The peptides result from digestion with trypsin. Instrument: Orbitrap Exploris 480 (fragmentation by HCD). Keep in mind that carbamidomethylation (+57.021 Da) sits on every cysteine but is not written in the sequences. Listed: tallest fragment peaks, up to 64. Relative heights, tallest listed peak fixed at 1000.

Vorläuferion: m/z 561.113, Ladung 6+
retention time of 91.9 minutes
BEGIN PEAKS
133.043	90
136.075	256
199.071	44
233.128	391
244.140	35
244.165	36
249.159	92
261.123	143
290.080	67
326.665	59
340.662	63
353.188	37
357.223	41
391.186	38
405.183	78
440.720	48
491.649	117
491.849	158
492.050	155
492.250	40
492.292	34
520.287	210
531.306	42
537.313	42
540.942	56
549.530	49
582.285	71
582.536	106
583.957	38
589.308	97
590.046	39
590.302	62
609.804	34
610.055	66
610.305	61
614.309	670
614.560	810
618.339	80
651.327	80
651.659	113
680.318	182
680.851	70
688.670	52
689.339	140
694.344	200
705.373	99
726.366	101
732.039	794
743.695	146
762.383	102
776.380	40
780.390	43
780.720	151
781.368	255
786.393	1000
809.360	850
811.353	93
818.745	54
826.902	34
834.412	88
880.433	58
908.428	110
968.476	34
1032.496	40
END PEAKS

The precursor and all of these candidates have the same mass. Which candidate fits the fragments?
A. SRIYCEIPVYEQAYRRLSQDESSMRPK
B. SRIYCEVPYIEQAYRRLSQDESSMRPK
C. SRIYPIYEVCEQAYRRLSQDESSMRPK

B, SRIYCEVPYIEQAYRRLSQDESSMRPK.

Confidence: 99%
What each peak is: imm. C(cam) = 133.04; imm. Y = 136.08; int(PY-CO) = 233.13; b2 = 244.14; y2 = 244.17; int(PY) = 261.12; int(CE) = 290.08; b5 2+ = 340.66; y6 2+ = 353.19; b3 = 357.22; b6 2+ = 405.18; a4 = 492.29; b4 = 520.29; y4 = 531.31; y5 = 618.34; y16 3+ = 651.33; y16 3+ isotope = 651.66; b5 = 680.32; y17 3+ = 694.34; y6 = 705.37; y18 3+ = 732.04; b18 3+ = 762.38; a6 = 781.37; y19 3+ = 786.39; b6 = 809.36; y20 3+ = 818.75; y7 = 834.41; a7 = 880.43; b7 = 908.43; y17-NH3 2+ = 1032.50